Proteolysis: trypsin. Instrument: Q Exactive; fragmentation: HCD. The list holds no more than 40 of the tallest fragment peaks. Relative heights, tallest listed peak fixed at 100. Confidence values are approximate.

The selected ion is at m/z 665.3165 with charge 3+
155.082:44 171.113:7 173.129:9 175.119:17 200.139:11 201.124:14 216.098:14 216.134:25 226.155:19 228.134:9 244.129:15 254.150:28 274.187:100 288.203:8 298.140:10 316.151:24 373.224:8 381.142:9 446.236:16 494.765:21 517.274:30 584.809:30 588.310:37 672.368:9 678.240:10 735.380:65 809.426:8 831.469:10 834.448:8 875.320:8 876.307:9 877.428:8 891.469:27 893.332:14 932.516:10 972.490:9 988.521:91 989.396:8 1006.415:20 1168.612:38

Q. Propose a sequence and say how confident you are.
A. TNEDM[+15.9949]ATNIPGVFAAGDVR, near certain

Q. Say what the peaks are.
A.
| m/z | ion |
|---|---|
| 274.187 | y2 |
| 988.521 | y10 |
| 735.380 | y7 |
| 155.082 | int PG |
| 588.310 | y6 |
| 517.274 | y5 |
| 254.150 | int PGV |
| 891.469 | y9 |
| 494.765 | y10(2+) |
| 1006.415 | b9 |
| 175.119 | y1 |
| 446.236 | y4 |
| 893.332 | b8 |
| 216.098 | b2 |
| 200.139 | int NI-CO |
| 678.240 | b6 |
| 228.134 | int NI |
| 876.307 | b8-NH3 |
| 834.448 | y8 |
| 989.396 | b9-NH3 |
| 875.320 | b8-H2O |

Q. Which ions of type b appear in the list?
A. b2, b6, b8 and b9.

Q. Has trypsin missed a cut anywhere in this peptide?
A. No missed sites.